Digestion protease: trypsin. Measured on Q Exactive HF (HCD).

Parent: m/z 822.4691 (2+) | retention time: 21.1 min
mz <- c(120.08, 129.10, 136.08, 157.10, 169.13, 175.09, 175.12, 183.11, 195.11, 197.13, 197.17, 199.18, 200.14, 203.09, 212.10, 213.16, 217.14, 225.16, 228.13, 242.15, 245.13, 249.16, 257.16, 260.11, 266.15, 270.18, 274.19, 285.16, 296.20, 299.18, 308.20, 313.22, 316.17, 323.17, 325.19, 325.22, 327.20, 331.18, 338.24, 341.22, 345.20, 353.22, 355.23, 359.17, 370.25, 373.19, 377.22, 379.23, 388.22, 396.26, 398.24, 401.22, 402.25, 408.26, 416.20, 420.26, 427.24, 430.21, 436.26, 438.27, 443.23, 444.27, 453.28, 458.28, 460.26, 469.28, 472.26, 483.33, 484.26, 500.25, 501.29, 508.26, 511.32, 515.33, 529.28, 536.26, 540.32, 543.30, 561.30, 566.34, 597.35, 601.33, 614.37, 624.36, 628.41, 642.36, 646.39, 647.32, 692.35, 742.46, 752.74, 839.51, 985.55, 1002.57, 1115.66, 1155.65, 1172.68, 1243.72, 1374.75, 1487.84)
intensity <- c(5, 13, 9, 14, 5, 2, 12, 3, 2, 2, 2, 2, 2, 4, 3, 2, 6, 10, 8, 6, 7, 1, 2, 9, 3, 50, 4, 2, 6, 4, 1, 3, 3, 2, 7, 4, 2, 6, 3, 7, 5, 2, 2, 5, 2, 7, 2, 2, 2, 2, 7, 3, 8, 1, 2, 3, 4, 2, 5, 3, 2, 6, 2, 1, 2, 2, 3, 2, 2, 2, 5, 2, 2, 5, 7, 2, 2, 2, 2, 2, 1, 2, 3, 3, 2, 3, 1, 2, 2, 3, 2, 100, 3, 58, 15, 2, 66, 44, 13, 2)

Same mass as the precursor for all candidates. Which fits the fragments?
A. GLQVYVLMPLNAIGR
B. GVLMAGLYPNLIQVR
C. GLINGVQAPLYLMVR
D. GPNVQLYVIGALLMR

Candidate B. The b and y ions that match come to 4 for A, 20 for B, 3 for C and 1 for D.

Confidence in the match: very high, 99%
Fragment ions: {"a2": 129.10, "imm(Y)": 136.08, "b2": 157.10, "internal MA-CO": 175.09, "y1": 175.12, "internal NL-CO": 200.14, "internal MA": 203.09, "internal PN": 212.10, "internal VL": 213.16, "internal LM-CO": 217.14, "internal NL": 228.13, "internal IQ": 242.15, "internal LM": 245.13, "y2-NH3": 257.16, "internal MAG": 260.11, "b3": 270.18, "y2": 274.19, "internal LMA": 316.17, "internal PNL": 325.19, "internal NLI": 341.22, "internal LIQ": 355.23, "internal LMAG": 373.19, "b4": 401.22, "y3": 402.25, "y7 2+": 420.26, "internal PNLI": 438.27, "a5": 444.27, "b5": 472.26, "y4": 515.33, "b6": 529.28, "a7": 614.37, "b7-H2O": 624.36, "y5": 628.41, "b7": 642.36, "y6": 742.46, "y7": 839.51, "y8-NH3": 985.55, "y8": 1002.57, "y9": 1115.66, "y10-NH3": 1155.65, "y10": 1172.68, "y11": 1243.72, "y12": 1374.75, "y13": 1487.84}